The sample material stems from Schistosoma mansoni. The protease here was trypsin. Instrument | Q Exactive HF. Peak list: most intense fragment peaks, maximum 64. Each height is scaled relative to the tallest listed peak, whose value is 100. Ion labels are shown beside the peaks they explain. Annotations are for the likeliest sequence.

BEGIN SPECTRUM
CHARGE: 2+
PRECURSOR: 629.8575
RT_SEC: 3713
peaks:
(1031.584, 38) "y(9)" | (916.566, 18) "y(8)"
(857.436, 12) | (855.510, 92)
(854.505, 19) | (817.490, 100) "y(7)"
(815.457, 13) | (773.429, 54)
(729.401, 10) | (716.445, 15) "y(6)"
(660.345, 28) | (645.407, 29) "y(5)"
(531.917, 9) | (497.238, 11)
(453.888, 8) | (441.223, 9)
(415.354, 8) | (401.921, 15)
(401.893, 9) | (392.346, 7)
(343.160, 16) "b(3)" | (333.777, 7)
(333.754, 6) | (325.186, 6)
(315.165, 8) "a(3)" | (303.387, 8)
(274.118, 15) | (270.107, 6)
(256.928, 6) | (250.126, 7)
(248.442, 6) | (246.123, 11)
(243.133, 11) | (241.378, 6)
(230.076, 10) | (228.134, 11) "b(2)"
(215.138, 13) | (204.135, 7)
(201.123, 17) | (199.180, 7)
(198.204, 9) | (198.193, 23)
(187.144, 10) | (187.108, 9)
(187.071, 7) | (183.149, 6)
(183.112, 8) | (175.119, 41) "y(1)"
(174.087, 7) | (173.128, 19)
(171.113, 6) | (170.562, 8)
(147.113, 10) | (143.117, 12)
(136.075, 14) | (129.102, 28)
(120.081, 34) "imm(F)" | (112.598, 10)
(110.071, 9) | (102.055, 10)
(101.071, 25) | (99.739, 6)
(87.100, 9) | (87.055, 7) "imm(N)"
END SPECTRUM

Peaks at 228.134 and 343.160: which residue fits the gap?
Observed 115.026, residue mass 115.027, matched to aspartate (D).

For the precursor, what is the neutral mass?
1257.700 Da, calculated as (m/z − 1.00728) × 2.

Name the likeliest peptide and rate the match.
LNDVTAPLFLR 99%

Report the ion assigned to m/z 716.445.
m/z 716.445 is due to y(6), that is, the last 6 residues (APLFLR), charge 1+.